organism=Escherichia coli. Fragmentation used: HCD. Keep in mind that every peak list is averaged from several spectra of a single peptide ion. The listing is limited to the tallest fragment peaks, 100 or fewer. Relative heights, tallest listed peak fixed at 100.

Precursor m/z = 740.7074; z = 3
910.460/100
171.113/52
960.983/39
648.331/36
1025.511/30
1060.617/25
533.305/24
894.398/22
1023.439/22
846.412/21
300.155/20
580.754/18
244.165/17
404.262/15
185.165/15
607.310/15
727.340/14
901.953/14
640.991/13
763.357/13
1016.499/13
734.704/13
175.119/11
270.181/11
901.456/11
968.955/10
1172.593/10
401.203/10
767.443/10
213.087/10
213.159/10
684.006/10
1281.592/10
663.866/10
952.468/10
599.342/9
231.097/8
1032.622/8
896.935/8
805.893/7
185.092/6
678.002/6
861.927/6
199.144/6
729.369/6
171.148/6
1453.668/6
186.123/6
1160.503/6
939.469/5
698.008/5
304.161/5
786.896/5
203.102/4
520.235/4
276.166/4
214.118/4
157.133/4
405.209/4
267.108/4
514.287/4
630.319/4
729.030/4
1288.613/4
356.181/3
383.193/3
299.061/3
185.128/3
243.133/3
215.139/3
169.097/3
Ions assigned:
404.262 y3+ +TRK
533.305 y4+ +E
648.331 y5+ +N[Deamidated]
763.357 y6+ +D
894.398 y7+ +M
1023.439 y8+ +E
1160.503 y9+ +H
580.754 y9++
1453.668 y12+ +PPV
727.340 y12++
861.927 y14++ +LR
910.460 y15++ +P
960.983 y16++ +T
640.991 y16+++
1025.511 y17++ +E
684.006 y17+++
171.113 b2+ +GL
300.155 b3+ +E
401.203 b4+ +T
767.443 b7+ +PLR
1060.617 b10+ +PPV
599.342 b11++ +H
663.866 b12++ +E
786.896 b14++ +MD
630.319 y5-H2O+
901.456 y15-H2O++
901.953 y15-NH3++
952.468 y16-NH3++
1016.499 y17-H2O++
383.193 b4-H2O+
1032.622 a10+
734.704 p-H2O+++
203.102 internal ET-CO
213.087 internal ET-H2O
215.139 internal LE-CO
231.097 internal ET
243.133 internal LE
267.108 internal HE
Shortlist:
  GLETPLRPPVHEMDN[Deamidated]ETRK, probability 99%
Formula: C94H154N28O32S
Theoretical neutral mass: 2219.1005 Da
Backbone bonds with an ion: 12 of 18
Source protein: GTP cyclohydrolase 1 (folE, P0A6T5)
Protein positions: 19-37
Order taken from the database: G1-L2, L6-R7, P8-V10, T17-K19